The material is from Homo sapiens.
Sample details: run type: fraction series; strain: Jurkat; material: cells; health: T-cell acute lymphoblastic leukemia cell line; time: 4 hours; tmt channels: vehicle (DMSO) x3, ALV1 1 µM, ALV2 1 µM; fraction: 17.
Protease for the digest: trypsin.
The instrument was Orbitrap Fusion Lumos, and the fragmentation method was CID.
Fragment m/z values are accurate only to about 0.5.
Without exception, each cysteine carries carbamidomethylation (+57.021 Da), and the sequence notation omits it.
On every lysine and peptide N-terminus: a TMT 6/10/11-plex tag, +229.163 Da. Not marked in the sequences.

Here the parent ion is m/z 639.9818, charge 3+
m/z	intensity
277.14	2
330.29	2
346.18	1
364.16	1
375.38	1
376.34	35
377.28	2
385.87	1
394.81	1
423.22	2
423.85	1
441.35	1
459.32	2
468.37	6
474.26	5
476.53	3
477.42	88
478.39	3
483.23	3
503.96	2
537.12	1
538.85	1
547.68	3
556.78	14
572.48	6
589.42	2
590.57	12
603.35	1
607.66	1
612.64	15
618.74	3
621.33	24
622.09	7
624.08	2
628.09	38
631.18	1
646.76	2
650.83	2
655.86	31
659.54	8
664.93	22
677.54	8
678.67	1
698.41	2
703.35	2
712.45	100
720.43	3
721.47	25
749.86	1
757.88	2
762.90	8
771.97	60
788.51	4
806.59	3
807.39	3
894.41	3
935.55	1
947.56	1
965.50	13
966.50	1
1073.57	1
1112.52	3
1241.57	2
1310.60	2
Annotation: 376.34 is y1 +K, 477.42 is y2 +T, 590.57 is y3 +L, 677.54 is y4 +S, 806.59 is y5 +E, 720.43 is b4, 894.41 is b6 +SS, 965.50 is b7 +A, 483.23 is b7^2, 1112.52 is b8 +M[Oxidation], 1241.57 is b9 +E, 621.33 is b9^2, 664.93 is b10^2 +S, 721.47 is b11^2 +L, 771.97 is b12^2 +T, 459.32 is y2-H2O, 572.48 is y3-H2O, 659.54 is y4-H2O, 788.51 is y5-H2O, 468.37 is y6-H2O^2, 503.96 is y7-H2O^2, 703.35 is b4-NH3, 474.26 is b7-H2O^2, 612.64 is b9-H2O^2, 655.86 is b10-H2O^2, 712.45 is b11-H2O^2, 762.90 is b12-H2O^2, 330.29 is a1, 556.78 is b8^2 or y8^2, 377.28 is y1 M+1, 478.39 is y2 M+1, 678.67 is y4 M+1, 966.50 is b7 M+1
Possible sequences:
1. QCSDSSAM[Oxidation]ESLTK: 0.99
PTMs: oxidation on M8; Elemental formula: C71[13C]8H134N18[15N]2O30S2; Share of listed intensity explained: 84%; Protein match: Stalled ribosome sensor GCN1 (GCN1, Q92616); Residues: 328-340; Order not fixed by the main ion series: Q1-D4